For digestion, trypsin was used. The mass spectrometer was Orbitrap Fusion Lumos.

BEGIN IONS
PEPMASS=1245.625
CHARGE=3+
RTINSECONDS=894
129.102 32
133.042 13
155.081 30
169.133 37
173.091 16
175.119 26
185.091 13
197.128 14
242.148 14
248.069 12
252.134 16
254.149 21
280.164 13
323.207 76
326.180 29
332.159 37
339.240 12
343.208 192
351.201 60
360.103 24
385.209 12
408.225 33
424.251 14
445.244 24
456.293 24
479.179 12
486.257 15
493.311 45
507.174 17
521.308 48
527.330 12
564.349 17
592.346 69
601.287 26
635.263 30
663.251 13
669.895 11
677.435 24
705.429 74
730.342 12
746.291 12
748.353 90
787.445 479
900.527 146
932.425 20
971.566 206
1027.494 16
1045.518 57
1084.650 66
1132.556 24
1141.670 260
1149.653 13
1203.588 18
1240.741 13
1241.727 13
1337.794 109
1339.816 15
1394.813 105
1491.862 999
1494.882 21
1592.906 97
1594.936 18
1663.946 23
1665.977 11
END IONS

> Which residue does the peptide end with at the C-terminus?
R, arginine.

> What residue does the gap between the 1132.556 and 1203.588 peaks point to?
Peak-to-peak difference 71.032; matches alanine (A), residue mass 71.037.

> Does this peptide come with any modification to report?
Yes, it carries carbamidomethylation on C17.

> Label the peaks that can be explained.
y(1) +R = 175.119, y(3) +PA = 343.208, y(4) +I = 456.293, y(5) +A = 527.330, y(7) +PY = 787.445, y(8) +L = 900.527, y(9) +A = 971.566, y(10) +L = 1084.650, y(11) +G = 1141.670, y(12) +V = 1240.741, y(13) +P = 1337.794, y(14) +G = 1394.813, y(15) +P = 1491.862, y(16) +T = 1592.906, y(17) +A = 1663.946, b(4) = 486.257, b(5) +D = 601.287, b(6) +F = 748.353, b(8) +PS = 932.425, b(9) +L = 1045.518, b(10) +S = 1132.556, b(11) +A = 1203.588, y(3)-NH3 = 326.180, b(6)-H2O = 730.342, int. PG = 155.081, int. PV-CO = 169.133, int. TA = 173.091, int. PS = 185.091, int. PV = 197.128, int. GLA = 242.148, int. SC(+57.02) = 248.069, int. PGP = 252.134, int. GPV = 254.149, int. FPS = 332.159, int. PGPV = 351.201, int. DED = 360.103, int. PSLS = 385.209, int. PGPVG = 408.225, int. FPSL = 445.244, int. DEDF = 507.174, int. PGPVGL = 521.308, C(cam) immonium = 133.042

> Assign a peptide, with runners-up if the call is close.
1. LKDEDFPSLSASTSSSC(+57.02)STAATPGPVGLALPYAIPAR: 99%

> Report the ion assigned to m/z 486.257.
Identity of m/z 486.257: b(4) - the first 4 residues (LKDE), charge 1+.

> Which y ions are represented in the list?
y1, y3, y4, y5, y7, y8, y9, y10, y11, y12, y13, y14, y15, y16 and y17.

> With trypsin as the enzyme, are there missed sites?
Uncut after K2; total 1.

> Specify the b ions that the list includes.
b4, b5, b6, b8, b9, b10 and b11.